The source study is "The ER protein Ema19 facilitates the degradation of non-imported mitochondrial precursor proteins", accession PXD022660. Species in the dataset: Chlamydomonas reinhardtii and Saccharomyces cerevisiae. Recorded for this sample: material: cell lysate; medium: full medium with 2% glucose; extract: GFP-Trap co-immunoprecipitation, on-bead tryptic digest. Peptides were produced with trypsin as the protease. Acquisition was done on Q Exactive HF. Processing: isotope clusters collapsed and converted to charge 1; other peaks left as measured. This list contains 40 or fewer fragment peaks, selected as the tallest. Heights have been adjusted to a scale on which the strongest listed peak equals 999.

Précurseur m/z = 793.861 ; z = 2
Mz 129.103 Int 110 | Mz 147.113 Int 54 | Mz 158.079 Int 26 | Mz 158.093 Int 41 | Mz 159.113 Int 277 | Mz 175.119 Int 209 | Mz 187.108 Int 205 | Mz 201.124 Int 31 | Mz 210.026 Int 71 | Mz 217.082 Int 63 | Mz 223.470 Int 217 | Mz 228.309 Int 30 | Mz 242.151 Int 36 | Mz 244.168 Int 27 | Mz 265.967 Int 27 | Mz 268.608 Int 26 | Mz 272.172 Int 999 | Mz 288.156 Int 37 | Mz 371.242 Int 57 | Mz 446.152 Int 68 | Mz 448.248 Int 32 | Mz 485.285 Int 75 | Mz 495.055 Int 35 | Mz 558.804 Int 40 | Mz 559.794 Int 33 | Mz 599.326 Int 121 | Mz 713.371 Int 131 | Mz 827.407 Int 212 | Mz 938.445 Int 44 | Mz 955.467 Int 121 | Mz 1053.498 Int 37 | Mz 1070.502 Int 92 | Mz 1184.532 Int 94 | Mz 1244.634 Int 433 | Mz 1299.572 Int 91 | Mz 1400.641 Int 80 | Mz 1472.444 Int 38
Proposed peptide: SVTDNDQNNNNVPR
Conf.: 0.99
Also possible: none found
Calculated mass: 1585.7081 Da
Share of listed intensity explained: 69%
Cleavages seen: 12 of 13
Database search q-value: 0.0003
Observed mass: 1585.707 Da
Order taken from the database: S1-V2
Fragment matches:
175.119 → y1
272.172 → y2
371.242 → y3
485.285 → y4
599.326 → y5
713.371 → y6
827.407 → y7
955.467 → y8
1070.502 → y9
1184.532 → y10
1299.572 → y11
187.108 → b2
288.156 → b3
158.093 → y1-NH3
938.445 → y8-NH3
159.113 → a2
201.124 → internal VT
217.082 → internal TD
446.152 → internal TDND